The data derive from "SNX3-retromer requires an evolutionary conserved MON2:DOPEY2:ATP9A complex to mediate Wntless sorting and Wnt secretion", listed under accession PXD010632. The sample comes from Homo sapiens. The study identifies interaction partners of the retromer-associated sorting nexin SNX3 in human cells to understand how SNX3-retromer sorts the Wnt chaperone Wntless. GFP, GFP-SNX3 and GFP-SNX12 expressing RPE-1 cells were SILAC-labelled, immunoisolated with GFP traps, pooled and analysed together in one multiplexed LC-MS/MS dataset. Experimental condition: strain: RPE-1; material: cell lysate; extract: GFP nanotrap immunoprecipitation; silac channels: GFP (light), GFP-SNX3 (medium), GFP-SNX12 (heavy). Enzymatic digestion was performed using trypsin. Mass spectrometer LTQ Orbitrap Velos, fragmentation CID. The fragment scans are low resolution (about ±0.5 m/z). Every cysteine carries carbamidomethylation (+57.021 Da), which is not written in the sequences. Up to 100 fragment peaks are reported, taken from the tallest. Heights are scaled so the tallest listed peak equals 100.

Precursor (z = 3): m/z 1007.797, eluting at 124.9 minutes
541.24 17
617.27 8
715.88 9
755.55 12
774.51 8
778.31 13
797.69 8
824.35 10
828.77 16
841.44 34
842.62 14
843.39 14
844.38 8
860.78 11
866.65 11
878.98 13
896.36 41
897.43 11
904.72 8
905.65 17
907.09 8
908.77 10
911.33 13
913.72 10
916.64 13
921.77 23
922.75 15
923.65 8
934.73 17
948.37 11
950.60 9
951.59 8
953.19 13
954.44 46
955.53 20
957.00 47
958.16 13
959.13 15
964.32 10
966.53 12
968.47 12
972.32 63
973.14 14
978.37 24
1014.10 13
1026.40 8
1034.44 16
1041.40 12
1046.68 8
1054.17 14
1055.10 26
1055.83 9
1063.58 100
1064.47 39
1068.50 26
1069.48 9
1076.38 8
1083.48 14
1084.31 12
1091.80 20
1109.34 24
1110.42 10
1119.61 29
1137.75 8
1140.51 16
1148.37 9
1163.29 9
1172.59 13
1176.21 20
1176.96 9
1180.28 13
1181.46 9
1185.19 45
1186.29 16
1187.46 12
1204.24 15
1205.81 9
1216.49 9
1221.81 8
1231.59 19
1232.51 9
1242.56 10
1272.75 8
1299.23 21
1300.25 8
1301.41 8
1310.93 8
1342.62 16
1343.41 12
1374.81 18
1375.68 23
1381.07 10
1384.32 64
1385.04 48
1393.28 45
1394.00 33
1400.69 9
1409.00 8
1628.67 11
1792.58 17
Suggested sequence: ISPDR(+10)VYINYYDM(ox)NAANVGWNNSTFA
ID confidence: high
Calculated monoisotopic mass: 3020.3638 Da
Bonds covered: 14 of 25
Source protein: Macrophage migration inhibitory factor (MIF, P14174)
Measured neutral mass: 3020.369 Da
Order not fixed by the main ion series: I1-Y7, Y11-D12, N14-A16, G19-W20, F25-A26
Assigned peaks:
mz,ion
755.55,b(12)++
824.35,b(7)-NH3
828.77,b(13)++
841.44,b(7)
842.62,b(7) iso1
896.36,y(8)
897.43,y(8) iso1
954.44,b(8)
955.53,b(8) iso1
957.00,b(16)++
978.37,y(9)-NH3
1014.10,b(17)++
1063.58,b(18)++
1068.50,b(9)
1069.48,b(9) iso1
1109.34,y(10)
1110.42,y(10) iso1
1185.19,b(20)++
1231.59,b(10)
1232.51,b(10) iso1
1242.56,b(21)++
1299.23,b(22)++
1342.62,b(23)++
1384.32,b(24)-H2O++
1393.28,b(24)++